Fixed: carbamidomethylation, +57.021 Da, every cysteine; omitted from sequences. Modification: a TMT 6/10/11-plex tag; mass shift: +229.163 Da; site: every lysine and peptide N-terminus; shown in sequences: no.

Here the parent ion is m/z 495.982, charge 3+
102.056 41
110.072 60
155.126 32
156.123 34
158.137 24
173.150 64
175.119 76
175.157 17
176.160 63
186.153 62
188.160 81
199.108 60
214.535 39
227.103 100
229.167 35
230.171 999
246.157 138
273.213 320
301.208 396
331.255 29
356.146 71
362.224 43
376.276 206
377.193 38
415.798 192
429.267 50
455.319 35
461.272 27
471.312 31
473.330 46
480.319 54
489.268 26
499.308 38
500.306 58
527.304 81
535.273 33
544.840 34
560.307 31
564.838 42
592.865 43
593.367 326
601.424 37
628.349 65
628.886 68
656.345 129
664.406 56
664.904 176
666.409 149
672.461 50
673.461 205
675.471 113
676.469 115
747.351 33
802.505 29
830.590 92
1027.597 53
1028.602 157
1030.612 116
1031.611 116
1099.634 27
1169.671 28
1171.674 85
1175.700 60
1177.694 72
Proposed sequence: APEEPKK
Estimated confidence: very high, 99%
Runners-up: nothing close
Formula: C59[13C]12H119N12[15N]3O18
Calculated mass: 1484.9171 Da
Intensity explained: 50%
Backbone bonds with an ion: 5 of 6
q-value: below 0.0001
Protein match: Titin (Ttn, A2ASS6)
Protein's organism: Mus musculus
Neutral mass: 1484.924 Da
Stretches of unproven order: P5-K6
Assigned peaks:
y_1: 376.276
y_3: 830.590
y_3 2+: 415.798
y_4 2+: 480.319
y_5 2+: 544.840
y_6 2+: 593.367
b_1: 301.208
b_3: 527.304
b_4: 656.345
y_4-H2O 2+: 471.312
a_1: 273.213
a_3: 499.308
a_4: 628.349
internal PEE: 356.146
E immonium: 102.056
intact tag: 230.171

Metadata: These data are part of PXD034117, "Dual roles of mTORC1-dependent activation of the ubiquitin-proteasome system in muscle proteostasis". The sample was taken from Mus musculus. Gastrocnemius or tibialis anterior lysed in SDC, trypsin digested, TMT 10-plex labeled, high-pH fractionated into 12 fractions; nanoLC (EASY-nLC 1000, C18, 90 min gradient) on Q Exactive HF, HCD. Conditions of this sample: material: skeletal muscle. Cleavage enzyme: trypsin. Spectra were acquired on Q Exactive HF.